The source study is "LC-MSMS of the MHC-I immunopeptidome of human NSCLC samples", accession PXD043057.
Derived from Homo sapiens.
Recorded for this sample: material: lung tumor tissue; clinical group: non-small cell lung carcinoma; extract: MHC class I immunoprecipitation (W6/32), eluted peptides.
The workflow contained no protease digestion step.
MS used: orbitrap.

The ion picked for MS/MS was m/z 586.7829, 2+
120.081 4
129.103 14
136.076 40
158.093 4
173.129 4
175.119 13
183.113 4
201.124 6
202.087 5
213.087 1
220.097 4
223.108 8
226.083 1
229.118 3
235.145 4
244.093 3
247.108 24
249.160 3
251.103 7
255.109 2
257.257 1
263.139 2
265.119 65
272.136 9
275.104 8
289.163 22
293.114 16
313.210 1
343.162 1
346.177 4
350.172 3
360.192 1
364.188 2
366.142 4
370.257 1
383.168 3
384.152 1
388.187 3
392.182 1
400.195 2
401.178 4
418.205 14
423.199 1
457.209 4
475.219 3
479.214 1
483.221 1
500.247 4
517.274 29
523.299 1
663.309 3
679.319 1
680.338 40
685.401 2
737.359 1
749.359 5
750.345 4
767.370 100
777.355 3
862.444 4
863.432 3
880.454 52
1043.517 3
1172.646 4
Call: EYLSYVENR (almost certain, 99%)
Modifications: none; Formula: C52H77N13O18; Calculated mass: 1171.5510 Da; Precursor mass error: +0.3 ppm; Intensity explained: 85%; Bond coverage: 8 of 8; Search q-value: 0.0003; From protein: NEDD8 ultimate buster 1 (NUB1, Q9Y5A7); Protein's organism: Homo sapiens; Measured neutral mass: 1171.551 Da; Order not fixed by the main ion series: none
Annotated peaks: 175.119 y1, 289.163 y2, 418.205 y3, 517.274 y4, 680.338 y5, 767.370 y6, 880.454 y7, 1043.517 y8, 293.114 b2, 158.093 y1-NH3, 272.136 y2-NH3, 400.195 y3-H2O, 401.178 y3-NH3, 500.247 y4-NH3, 663.309 y5-NH3, 749.359 y6-H2O, 750.345 y6-NH3, 862.444 y7-H2O, 863.432 y7-NH3, 275.104 b2-H2O, 388.187 b3-H2O, 475.219 b4-H2O, 737.359 b6-H2O, 265.119 a2, 173.129 internal-LS-CO, 183.113 internal-LS-H2O, 201.124 internal-LS, 223.108 internal-SY-CO, 226.083 internal-EN-H2O, 229.118 internal-VE, 235.145 internal-YV-CO, 244.093 internal-EN, 251.103 internal-SY, 263.139 internal-YV, 343.162 internal-VEN, 346.177 internal-YLS-H2O, 350.172 internal-SYV, 364.188 internal-YLS, 392.182 internal-YVE, 479.214 internal-SYVE, 136.076 imm Y